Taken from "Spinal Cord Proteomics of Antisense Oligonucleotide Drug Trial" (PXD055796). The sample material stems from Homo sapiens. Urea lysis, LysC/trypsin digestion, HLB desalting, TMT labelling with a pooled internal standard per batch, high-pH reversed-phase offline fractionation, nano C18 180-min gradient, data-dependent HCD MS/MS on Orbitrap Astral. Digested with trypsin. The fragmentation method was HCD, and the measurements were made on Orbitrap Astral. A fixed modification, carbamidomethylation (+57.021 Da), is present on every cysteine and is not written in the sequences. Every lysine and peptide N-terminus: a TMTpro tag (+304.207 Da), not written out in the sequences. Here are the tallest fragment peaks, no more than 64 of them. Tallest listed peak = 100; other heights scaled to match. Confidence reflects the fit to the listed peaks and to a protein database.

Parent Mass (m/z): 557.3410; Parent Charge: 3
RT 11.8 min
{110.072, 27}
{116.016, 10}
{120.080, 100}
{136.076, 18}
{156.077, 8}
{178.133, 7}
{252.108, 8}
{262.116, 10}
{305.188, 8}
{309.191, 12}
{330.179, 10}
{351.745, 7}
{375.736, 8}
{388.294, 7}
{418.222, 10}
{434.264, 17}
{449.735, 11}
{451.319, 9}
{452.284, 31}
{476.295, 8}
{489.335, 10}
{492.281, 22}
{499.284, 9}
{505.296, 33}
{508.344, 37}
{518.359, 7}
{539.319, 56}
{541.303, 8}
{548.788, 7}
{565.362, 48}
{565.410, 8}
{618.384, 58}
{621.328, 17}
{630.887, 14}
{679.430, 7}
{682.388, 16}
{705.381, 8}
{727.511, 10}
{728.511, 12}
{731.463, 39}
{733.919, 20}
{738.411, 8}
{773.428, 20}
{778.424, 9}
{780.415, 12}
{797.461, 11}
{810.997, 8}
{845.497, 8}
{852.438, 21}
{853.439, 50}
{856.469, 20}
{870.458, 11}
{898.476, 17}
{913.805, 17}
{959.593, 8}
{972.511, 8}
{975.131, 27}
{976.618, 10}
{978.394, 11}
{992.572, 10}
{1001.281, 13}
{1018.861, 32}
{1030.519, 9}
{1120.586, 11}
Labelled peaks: 451.319 [y1], 508.344 [y2], 565.362 [y3], 434.264 [b1], 505.296 [b2], 618.384 [b3], 731.463 [b4], 992.572 [b6], 120.080 [imm F]
Leading candidate: EALLFNLGGK
Match confidence: high
Modified residues: only the fixed ones
Molecular formula: C65[13C]14H130N14[15N]4O20
Precursor mass error: -2.9 ppm
Backbone bonds with an ion: 8 of 9
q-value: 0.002
From protein: Transmembrane ascorbate-dependent reductase CYB561 (CYB561, P49447)
Residues: 181-190
Organism: Homo sapiens
Precursor neutral mass: 1669.001 Da
Residues whose order the peaks leave open: F5-N6